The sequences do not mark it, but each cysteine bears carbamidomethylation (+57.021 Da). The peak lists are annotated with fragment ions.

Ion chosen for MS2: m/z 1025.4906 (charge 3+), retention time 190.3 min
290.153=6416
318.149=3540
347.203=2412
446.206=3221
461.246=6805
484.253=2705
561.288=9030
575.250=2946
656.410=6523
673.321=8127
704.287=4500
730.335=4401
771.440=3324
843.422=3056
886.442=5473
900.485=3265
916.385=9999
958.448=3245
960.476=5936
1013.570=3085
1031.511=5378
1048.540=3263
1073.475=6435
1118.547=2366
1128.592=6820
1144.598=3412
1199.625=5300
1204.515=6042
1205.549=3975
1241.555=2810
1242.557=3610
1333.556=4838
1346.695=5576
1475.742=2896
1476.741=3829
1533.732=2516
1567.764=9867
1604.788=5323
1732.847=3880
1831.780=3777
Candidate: unknown

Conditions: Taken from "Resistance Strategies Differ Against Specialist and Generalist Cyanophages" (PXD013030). Experimental condition: organism: Synechococcus; treatment: cyanophage infection. Cleaved with trypsin. How were the spectra acquired? On Q Exactive, using HCD.